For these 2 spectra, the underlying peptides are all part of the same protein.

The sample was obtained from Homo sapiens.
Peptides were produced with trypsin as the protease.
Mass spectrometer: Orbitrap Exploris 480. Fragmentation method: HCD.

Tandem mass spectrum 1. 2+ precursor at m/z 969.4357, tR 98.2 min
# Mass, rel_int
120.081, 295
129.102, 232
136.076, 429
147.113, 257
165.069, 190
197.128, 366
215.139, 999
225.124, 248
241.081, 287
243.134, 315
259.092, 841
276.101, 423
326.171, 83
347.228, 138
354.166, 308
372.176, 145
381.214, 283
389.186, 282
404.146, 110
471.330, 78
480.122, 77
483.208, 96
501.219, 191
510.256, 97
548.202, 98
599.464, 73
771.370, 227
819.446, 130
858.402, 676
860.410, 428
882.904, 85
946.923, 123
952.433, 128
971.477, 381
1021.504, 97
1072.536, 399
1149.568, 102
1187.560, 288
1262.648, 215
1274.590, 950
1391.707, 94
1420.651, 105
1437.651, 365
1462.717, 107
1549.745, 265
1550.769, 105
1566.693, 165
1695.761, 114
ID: EIEEYSDTLSNFESFK, almost certain
What each peak is:
ion	m/z
F immonium	120.081
y1-H2O	129.102
Y immonium	136.076
y1	147.113
a2	215.139
b2-H2O	225.124
EE-H2O internal	241.081
b2	243.134
EE internal	259.092
b3-H2O	354.166
b3	372.176
y3	381.214
b4-H2O	483.208
b4	501.219
y4	510.256
y6	771.370
y7	858.402
y8	971.477
y9	1072.536
y10	1187.560
y11	1274.590
y12	1437.651
y13	1566.693
y14	1695.761

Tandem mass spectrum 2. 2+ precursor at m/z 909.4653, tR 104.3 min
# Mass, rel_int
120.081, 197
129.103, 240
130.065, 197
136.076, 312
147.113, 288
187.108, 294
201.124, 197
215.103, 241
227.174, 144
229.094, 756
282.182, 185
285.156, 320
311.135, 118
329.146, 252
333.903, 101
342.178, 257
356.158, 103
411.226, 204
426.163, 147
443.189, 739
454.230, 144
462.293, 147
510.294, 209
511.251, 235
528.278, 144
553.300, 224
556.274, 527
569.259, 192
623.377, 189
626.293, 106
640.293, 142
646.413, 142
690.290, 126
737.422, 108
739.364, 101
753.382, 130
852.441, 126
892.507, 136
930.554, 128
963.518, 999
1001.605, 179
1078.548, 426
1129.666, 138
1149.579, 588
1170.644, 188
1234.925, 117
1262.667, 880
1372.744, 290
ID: DVNNILADPENIVTYK, almost certain
What each peak is:
ion	m/z
y1-H2O	129.103
Y immonium	136.076
y1	147.113
a2	187.108
VT internal	201.124
b2	215.103
IL internal	227.174
NN internal	229.094
b3-H2O	311.135
b3	329.146
NNI internal	342.178
y3	411.226
b4-NH3	426.163
b4	443.189
PENI internal	454.230
y4	510.294
a5	528.278
PENIV internal	553.300
b5	556.274
y5	623.377
y6	737.422
y8	963.518
y9	1078.548
y10	1149.579
y11	1262.667

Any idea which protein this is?
5'-3' DNA helicase ZGRF1 (ZGRF1, Q86YA3).